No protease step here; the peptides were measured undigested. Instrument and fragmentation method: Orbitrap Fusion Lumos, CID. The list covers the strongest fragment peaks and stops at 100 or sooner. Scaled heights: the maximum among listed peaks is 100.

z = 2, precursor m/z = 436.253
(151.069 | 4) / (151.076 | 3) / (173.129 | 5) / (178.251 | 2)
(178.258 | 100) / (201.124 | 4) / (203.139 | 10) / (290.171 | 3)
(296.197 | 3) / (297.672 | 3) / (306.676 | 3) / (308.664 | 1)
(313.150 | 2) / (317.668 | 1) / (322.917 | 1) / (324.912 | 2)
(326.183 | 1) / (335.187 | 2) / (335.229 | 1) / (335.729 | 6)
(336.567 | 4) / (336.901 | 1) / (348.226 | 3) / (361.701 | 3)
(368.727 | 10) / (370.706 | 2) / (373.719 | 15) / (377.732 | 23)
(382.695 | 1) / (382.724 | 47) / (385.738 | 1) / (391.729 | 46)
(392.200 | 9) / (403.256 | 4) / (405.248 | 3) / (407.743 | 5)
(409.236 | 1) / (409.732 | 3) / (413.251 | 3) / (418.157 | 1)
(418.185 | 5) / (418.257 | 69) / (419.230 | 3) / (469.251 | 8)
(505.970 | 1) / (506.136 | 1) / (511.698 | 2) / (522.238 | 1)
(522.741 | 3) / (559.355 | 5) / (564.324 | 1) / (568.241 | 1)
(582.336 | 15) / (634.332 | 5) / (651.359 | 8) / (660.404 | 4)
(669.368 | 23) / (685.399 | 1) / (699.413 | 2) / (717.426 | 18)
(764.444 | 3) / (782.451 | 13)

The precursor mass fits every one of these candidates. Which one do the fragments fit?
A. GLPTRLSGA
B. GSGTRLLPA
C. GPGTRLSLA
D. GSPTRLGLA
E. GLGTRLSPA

(C)
Counting the matched b and y ions gives 3 for A, 4 for B, 14 for C, 7 for D and 4 for E.

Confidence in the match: high
Fragment ions: 203.139 -> y2 +LA; 290.171 -> y3 +S; 403.256 -> y4 +L; 559.355 -> y5 +R; 660.404 -> y6 +T; 717.426 -> y7 +G; 407.743 -> y8++ +P; 313.150 -> b4; 469.251 -> b5 +R; 582.336 -> b6 +L; 669.368 -> b7 +S; 335.187 -> b7++; 782.451 -> b8 +L; 391.729 -> b8++; 699.413 -> y7-H2O; 564.324 -> b6-H2O; 651.359 -> b7-H2O; 326.183 -> b7-H2O++; 764.444 -> b8-H2O; 382.724 -> b8-H2O++; 173.129 -> internal-LS-CO; 201.124 -> internal-LS